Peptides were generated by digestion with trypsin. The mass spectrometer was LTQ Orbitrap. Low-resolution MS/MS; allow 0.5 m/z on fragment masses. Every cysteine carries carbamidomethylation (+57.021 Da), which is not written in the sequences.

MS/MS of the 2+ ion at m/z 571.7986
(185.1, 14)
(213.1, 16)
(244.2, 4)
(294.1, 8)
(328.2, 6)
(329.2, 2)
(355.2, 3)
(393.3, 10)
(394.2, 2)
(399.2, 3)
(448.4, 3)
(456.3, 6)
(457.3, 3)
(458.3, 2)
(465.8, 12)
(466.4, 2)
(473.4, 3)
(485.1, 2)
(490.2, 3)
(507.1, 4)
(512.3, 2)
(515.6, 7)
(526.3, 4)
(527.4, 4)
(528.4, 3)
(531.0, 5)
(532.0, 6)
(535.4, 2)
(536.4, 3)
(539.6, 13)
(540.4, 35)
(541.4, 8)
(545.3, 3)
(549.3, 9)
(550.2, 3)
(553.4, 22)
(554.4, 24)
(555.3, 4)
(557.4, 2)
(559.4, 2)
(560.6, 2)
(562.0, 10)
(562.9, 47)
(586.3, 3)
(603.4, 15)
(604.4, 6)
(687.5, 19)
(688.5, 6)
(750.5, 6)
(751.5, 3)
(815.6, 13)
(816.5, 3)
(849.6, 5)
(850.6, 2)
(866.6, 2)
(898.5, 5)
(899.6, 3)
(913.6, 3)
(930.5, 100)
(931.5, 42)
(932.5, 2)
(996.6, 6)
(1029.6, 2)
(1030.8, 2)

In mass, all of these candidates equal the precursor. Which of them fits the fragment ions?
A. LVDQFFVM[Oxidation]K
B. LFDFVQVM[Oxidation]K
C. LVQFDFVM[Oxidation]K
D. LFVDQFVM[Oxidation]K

Choice A (LVDQFFVM[Oxidation]K).

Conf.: 0.99
Annotation:
294.1,y2
393.3,y3
540.4,y4
687.5,y5
815.6,y6
930.5,y7
465.8,y7++
1029.6,y8
213.1,b2
328.2,b3
456.3,b4
603.4,b5
750.5,b6
849.6,b7
996.6,b8
913.6,y7-NH3
586.3,b5-NH3
185.1,a2
562.9,p-H2O++
394.2,y3 13C
541.4,y4 13C
604.4,b5 13C
688.5,y5 13C
751.5,b6 13C
816.5,y6 13C
850.6,b7 13C
931.5,y7 13C